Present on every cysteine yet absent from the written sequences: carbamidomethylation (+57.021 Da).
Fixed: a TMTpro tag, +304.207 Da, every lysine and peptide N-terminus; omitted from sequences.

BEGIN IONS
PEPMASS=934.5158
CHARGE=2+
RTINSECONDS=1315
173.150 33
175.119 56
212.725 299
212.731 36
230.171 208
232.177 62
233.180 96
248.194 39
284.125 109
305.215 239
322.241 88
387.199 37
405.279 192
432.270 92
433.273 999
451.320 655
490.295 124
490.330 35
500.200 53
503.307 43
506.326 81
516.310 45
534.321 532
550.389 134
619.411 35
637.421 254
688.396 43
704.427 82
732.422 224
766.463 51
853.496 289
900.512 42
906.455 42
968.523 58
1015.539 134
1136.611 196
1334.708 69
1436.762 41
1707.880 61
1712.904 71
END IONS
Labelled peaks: y1+ (451.320) | y2+ (550.389) | y3+ (637.421) | y4+ (766.463) | y5+ (853.496) | y6+ (968.523) | y8+ (1136.611) | y10+ (1334.708) | b1+ (433.273) | b2+ (534.321) | b4+ (732.422) | b6+ (900.512) | b7+ (1015.539) | y3-H2O+ (619.411) | b2-H2O+ (516.310) | a1+ (405.279) | a2+ (506.326) | a4+ (704.427) | PAD internal (284.125) | PADSE internal (500.200) | whole tag (305.215)
Putative peptide: QTPTPADSESVK [very strong]
Modifications: only the fixed ones | Formula: C68[13C]14H136N16[15N]4O28 | Calculated monoisotopic mass: 1867.0184 Da | Matched intensity: 75% | Backbone bonds with an ion: 9 of 11 | Residues whose order the peaks leave open: P3-T4, P5-A6

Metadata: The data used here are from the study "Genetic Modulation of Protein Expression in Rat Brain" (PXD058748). Material from Rattus norvegicus was analysed. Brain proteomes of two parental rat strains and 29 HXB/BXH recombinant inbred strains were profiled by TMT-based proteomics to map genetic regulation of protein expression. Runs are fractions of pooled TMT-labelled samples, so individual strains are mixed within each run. The digestion used trypsin. Measured on Orbitrap Fusion (HCD).